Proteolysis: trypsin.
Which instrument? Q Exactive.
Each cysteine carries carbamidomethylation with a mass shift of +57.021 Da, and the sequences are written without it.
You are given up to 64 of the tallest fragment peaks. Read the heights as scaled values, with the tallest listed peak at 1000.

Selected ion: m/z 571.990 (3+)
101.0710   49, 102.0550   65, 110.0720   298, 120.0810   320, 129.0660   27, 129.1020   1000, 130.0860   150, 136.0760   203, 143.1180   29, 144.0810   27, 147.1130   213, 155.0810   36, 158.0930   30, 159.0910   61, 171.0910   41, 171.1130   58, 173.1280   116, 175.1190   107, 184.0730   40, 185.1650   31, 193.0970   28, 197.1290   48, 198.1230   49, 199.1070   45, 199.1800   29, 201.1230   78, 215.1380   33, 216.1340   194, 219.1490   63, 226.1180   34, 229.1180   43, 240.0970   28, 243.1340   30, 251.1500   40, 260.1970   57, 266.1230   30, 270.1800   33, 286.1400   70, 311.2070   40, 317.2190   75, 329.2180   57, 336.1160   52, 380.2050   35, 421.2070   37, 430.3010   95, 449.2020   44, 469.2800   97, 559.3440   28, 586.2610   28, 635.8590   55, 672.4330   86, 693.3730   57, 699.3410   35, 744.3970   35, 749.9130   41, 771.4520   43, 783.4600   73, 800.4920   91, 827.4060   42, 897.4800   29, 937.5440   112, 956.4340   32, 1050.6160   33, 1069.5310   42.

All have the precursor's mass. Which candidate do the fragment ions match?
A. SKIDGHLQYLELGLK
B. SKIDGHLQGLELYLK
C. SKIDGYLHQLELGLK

C
Matched b and y ions stand at 11 for A, 7 for B and 15 for C.

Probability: 0.99
Fragment ions:
147.1130	y1
260.1970	y2
317.2190	y3
430.3010	y4
559.3440	y5
672.4330	y6
800.4920	y7
937.5440	y8
469.2800	y8++
1050.6160	y9
635.8590	y11++
693.3730	y12++
749.9130	y13++
216.1340	b2
329.2180	b3
129.1020	y1-H2O
130.0860	y1-NH3
783.4600	y7-NH3
198.1230	b2-H2O
199.1070	b2-NH3
311.2070	b3-H2O
380.2050	b7-H2O++
143.1180	int(LG-CO)
171.1130	int(LG)
201.1230	int(ID-CO)
215.1380	int(LE-CO)
229.1180	int(ID)
243.1340	int(LE)
251.1500	int(LH)
266.1230	int(HQ)
286.1400	int(IDG)
336.1160	int(DGY)
449.2020	int(IDGY)
101.0710	imm(Q)
102.0550	imm(E)
110.0720	imm(H)
136.0760	imm(Y)